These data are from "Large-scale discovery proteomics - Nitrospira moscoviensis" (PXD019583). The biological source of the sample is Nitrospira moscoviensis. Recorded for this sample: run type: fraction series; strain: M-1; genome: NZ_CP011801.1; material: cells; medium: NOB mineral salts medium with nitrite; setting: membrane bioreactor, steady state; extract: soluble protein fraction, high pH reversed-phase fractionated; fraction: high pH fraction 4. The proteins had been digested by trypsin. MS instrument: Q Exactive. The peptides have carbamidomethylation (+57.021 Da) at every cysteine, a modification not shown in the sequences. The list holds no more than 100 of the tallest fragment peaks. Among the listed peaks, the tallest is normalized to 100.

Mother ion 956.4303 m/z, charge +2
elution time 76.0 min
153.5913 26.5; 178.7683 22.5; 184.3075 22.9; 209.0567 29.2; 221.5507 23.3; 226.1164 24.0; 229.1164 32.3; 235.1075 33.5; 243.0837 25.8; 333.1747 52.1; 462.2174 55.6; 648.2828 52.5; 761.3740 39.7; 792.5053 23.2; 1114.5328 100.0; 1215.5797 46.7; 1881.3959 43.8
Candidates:
1) LDFSSM[Oxidation]TPQQLADEGEK - 0.90
Molecular formula: C80H126N20O32S
Calculated monoisotopic mass: 1910.8568 Da
Precursor error: -5.6 ppm
Organism: Nitrospira moscoviensis
Observed mass: 1910.846 Da
Order taken from the database: L1-D2, F3-M6, P8-Q10, A12-D13, G15-K17
Ions assigned: y(10) 1114.5328, y(4) 462.2174, y(6) 648.2828, y(3) 333.1747, y(11) 1215.5797, y(7) 761.3740, FS internal 235.1075, b(2) 229.1164, PQ internal 226.1164